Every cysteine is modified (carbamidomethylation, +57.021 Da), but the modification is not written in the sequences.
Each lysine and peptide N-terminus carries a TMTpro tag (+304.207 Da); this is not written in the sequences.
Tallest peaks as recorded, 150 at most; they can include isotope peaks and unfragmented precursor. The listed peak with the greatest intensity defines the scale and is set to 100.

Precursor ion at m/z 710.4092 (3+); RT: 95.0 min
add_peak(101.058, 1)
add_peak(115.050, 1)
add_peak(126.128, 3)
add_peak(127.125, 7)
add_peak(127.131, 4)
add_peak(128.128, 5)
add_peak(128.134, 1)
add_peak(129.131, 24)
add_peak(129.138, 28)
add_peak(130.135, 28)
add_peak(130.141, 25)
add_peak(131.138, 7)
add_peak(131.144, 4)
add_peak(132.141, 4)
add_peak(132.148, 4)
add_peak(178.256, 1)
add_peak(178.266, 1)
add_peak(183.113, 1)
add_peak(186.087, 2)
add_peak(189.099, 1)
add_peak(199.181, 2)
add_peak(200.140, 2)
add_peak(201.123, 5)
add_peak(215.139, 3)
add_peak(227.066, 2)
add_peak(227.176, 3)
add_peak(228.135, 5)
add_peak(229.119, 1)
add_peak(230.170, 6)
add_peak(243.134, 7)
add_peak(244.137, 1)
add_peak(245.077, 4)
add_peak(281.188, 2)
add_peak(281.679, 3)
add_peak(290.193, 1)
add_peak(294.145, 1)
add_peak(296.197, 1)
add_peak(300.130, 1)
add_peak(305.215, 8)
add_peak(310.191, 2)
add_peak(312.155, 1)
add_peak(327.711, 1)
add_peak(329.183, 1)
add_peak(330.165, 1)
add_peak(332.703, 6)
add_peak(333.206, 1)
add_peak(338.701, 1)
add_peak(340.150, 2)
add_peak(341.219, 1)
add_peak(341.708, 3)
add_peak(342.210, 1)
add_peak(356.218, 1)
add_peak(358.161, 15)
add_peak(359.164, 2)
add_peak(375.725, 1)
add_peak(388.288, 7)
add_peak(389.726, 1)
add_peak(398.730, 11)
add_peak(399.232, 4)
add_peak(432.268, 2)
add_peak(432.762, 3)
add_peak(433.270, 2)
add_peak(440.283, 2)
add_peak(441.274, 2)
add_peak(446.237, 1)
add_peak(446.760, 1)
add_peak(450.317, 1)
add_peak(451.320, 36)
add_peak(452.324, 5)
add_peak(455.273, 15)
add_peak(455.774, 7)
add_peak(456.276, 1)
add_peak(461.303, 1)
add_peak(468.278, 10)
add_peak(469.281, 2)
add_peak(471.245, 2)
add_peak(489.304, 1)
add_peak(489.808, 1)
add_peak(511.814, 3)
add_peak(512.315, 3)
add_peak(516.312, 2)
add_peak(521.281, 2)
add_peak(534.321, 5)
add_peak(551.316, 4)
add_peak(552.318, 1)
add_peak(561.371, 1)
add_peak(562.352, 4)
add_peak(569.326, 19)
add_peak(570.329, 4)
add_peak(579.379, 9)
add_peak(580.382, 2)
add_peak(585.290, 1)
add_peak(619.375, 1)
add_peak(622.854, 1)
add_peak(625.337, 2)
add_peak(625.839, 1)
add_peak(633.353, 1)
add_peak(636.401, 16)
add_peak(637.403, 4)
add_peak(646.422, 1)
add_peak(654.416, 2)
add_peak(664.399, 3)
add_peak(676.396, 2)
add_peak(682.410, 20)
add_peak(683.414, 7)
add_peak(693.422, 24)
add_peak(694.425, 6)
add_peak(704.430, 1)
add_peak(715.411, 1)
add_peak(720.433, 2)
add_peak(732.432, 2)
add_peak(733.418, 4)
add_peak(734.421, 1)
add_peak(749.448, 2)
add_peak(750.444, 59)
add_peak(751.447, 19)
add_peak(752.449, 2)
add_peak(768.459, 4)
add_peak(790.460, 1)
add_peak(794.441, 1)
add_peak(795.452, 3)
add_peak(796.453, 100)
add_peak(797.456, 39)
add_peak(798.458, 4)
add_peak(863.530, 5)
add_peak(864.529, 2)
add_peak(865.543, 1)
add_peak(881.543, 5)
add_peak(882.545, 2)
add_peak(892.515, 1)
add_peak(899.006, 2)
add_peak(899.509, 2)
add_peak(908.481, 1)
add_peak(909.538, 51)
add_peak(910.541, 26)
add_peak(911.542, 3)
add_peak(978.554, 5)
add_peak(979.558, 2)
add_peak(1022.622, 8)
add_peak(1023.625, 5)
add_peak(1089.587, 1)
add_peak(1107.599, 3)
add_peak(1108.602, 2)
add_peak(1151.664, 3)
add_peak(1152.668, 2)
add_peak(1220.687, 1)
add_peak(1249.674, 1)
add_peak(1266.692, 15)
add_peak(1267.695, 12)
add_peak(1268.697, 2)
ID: YTLNILEDIGGGQK (near certain)
Molecular formula: C83[13C]14H159N19[15N]4O29 | Monoisotopic mass: 2128.2025 Da | Error: +1.5 ppm | Explained intensity: 86% | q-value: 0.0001 | Protein: Plastin-2 (Lcp1, Q61233) | Residues: 502-515 | Protein's organism: Mus musculus | Precursor neutral mass: 2128.206 Da | Order taken from the database: none
Fragment matches:
| m/z | ion |
|---|---|
| 796.453 | b4+ |
| 750.444 | y5+ |
| 909.538 | b5+ |
| 797.456 | b4+ M+1 |
| 451.320 | y1+ |
| 130.135 | reporter |
| 129.138 | reporter |
| 910.541 | b5+ M+1 |
| 130.141 | reporter |
| 693.422 | y4+ |
| 129.131 | reporter |
| 682.410 | b3+ |
| 751.447 | y5+ M+1 |
| 569.326 | b2+ |
| 636.401 | y3+ |
| 358.161 | int. LED |
| 1266.692 | b8+ |
| 1267.695 | b8+ M+1 |
| 468.278 | b1+ |
| 579.379 | y2+ |
| 1022.622 | b6+ |
| 305.215 | tag ion |
| 131.138 | reporter |
| 127.125 | reporter |
| 243.134 | int. LE |
| 683.414 | b3+ M+1 |
| 694.425 | y4+ M+1 |
| 452.324 | y1+ M+1 |
| 228.135 | int. LN |
| 863.530 | y6+ |
| 978.554 | y7+ |
| 881.543 | a5+ |
| 128.128 | reporter |
| 201.123 | int. DI-CO |
| 1023.625 | b6+ M+1 |
| 562.352 | y2-NH3+ |
| 131.144 | reporter |
| 570.329 | b2+ M+1 |
| 798.458 | b4+ M+2 |
| 733.418 | y5-NH3+ |
| 132.141 | reporter |
| 768.459 | a4+ |
| 551.316 | b2-H2O+ |
| 637.403 | y3+ M+1 |
| 127.131 | reporter |
| 132.148 | reporter |
| 245.077 | int. ED |
| 126.128 | reporter |
| 1107.599 | y8+ |
| 911.542 | b5+ M+2 |
| 1151.664 | b7+ |
| 215.139 | int. TL |
| 281.679 | y2-NH3++ |
| 664.399 | b3-H2O+ |
| 227.176 | int. IL |
| 864.529 | y6+ M+1 |
| 979.558 | y7+ M+1 |
| 882.545 | a5+ M+1 |
| 1152.668 | b7+ M+1 |
| 200.140 | int. LN-CO |
| 359.164 | int. LED M+1 |
| 199.181 | int. IL-CO |
| 471.245 | int. ILED |
| 1268.697 | b8+ M+2 |
| 752.449 | y5+ M+2 |
| 310.191 | y3-NH3++ |
| 340.150 | int. LED-H2O |
| 580.382 | y2+ M+1 |
| 227.066 | int. ED-H2O |
| 469.281 | b1+ M+1 |
| 186.087 | int. GQ |
| 1108.602 | y8+ M+1 |
| 676.396 | y4-NH3+ |
| 654.416 | a3+ |
| 432.268 | y6++ |
| 440.283 | a1+ |
| 229.119 | int. DI |
| 300.130 | int. GGGQ |
| 619.375 | y3-NH3+ |
| 329.183 | int. TLN |
| 341.219 | int. LNI |
| 1249.674 | b8-NH3+ |
| 734.421 | y5-NH3+ M+1 |
| 561.371 | y2-H2O+ |
| 892.515 | b5-NH3+ |
| 356.218 | int. ILE |
| 375.725 | y5++ |
| 115.050 | int. GG |
| 1089.587 | y8-H2O+ |
| 128.134 | reporter |
| 552.318 | b2-H2O+ M+1 |
| 290.193 | y2++ |
| 244.137 | int. LE M+1 |
| 338.701 | y4-NH3++ |
| 1220.687 | y9+ |

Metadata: organism=Mus musculus. Sample details: material: heart. The peptides come from proteins digested with trypsin. Measured on Orbitrap Fusion Lumos (HCD).